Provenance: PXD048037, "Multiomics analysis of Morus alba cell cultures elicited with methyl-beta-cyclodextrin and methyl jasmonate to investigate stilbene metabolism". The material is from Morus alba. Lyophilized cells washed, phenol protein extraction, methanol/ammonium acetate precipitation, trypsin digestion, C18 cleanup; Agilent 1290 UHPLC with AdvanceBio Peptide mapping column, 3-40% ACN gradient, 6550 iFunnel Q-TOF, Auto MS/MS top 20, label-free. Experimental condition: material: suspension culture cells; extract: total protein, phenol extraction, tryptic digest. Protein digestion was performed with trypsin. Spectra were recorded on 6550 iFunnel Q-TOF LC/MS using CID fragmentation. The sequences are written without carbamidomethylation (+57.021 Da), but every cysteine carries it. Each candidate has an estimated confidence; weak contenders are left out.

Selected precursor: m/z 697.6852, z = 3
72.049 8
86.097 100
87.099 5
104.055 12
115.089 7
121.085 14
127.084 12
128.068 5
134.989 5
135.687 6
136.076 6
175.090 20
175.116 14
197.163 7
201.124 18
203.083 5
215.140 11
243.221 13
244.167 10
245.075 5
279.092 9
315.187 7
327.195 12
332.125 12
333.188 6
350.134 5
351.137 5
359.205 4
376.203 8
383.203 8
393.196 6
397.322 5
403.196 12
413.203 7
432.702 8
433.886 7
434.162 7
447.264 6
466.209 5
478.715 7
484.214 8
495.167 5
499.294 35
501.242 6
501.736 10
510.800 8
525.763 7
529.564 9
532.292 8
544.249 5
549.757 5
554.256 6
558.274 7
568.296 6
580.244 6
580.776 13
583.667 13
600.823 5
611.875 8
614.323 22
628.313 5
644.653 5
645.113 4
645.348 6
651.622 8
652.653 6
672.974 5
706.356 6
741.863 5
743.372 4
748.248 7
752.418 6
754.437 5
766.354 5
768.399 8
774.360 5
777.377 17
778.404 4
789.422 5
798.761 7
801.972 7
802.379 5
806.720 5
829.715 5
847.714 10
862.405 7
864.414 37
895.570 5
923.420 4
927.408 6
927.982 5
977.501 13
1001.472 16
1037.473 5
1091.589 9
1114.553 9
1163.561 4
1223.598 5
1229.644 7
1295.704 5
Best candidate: AMEVAK(carb)EAGALLSYDPNLR
Posterior probability: 90%
Chemical formula: C90H147N25O30S; Theoretical neutral mass: 2090.0466 Da; Mass error: -6.1 ppm; Matched intensity: 39%; Backbone bonds with an ion: 10 of 18; Source protein: fructokinase (L484_003616, W9RP12); Residues: 160-178; Neutral mass: 2090.034 Da; Order not shown by the fragments: A1-M2, V4-E7, A8-A10, P16-L18
Interpreted peaks: 86.097 immonium L/I, 87.099 immonium L/I iso1, 104.055 immonium M, 136.076 immonium Y, 175.090 a2+, 175.116 y1+, 203.083 b2+, 332.125 b3+, 484.214 b5-H2O+, 499.294 y4+, 501.242 b10++, 600.823 y11-H2O++, 614.323 y5+, 645.348 y12++, 777.377 y6+, 802.379 b7+, 864.414 y7+, 977.501 y8+, 1001.472 b10+, 1114.553 b11+